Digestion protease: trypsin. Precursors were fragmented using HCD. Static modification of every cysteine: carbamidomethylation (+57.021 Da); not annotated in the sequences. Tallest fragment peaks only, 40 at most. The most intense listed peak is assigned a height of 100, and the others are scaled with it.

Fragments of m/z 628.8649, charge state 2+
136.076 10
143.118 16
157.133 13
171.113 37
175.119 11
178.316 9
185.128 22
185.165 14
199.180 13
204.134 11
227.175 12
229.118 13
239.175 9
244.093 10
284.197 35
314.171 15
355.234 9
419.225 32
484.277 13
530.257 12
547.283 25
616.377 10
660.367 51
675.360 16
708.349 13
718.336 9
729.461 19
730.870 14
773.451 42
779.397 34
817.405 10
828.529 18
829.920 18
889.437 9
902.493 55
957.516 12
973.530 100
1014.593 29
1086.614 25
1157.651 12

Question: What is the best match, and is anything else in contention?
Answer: VAIAEILQSQGK (confidence 99%)

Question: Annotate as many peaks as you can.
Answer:
ion	m/z
y2	204.13
y4	419.23
y5	547.28
y6	660.37
y7	773.45
y8	902.49
y9	973.53
y10	1086.61
y11	1157.65
b2	171.11
b3	284.20
b4	355.23
b5	484.28
y5-NH3	530.26
a2	143.12
internal AI-CO	157.13
internal AI	185.13
internal IL-CO	199.18
internal IL	227.18
internal IAE	314.17

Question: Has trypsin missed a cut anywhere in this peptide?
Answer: None present.

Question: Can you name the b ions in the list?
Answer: b2, b3, b4 and b5.